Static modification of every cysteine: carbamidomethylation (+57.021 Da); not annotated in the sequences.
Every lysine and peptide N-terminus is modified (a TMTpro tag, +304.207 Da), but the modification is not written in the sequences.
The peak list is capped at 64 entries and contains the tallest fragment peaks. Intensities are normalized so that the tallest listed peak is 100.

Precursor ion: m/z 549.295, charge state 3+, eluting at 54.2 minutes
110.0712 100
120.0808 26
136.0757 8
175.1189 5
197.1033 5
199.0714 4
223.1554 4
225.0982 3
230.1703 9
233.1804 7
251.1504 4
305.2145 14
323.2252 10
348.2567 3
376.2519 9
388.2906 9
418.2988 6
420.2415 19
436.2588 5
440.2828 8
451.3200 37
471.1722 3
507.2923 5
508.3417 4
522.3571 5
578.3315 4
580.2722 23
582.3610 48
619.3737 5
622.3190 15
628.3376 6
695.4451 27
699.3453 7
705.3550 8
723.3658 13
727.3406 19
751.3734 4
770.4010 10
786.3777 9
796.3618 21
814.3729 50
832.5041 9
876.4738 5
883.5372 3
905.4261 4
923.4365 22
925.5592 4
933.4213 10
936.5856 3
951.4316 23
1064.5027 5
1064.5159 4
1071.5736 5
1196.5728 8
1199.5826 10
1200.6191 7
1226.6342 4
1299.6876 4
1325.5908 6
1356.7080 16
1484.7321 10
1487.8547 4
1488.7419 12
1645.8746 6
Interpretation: N[Deamidated]CFSHLMK (confident, 99%)
Modifications: deamidation on N1
Explained intensity: 65%
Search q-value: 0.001
From protein: Mannose-6-phosphate isomerase (Mpi, Q68FX1)
Residues: 196-203
Taxon: Rattus norvegicus
Residues the ladder does not order: none
Annotation:
* 110.07 = imm H
* 120.08 = imm F
* 197.10 = internal SH-CO
* 223.16 = internal HL-CO
* 225.10 = internal SH
* 251.15 = internal HL
* 305.21 = intact tag
* 420.24 = b1
* 451.32 = y1
* 580.27 = b2
* 582.36 = y2
* 695.45 = y3
* 699.35 = a3
* 727.34 = b3
* 786.38 = a4
* 796.36 = b4-H2O
* 814.37 = b4
* 832.50 = y4
* 923.44 = a5
* 933.42 = b5-H2O
* 951.43 = b5
* 1064.52 = b6
* 1226.63 = y7
* 1645.87 = precursor

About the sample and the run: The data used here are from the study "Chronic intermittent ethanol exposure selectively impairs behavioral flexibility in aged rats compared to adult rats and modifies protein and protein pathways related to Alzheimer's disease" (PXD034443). Species: Rattus norvegicus. Recorded for this sample: material: hippocampus; time: aged (70 weeks old at start); tmt mix: ethanol gavage and water gavage rats; fraction: 7. enzyme=trypsin. Instrument for these spectra: Q Exactive HF.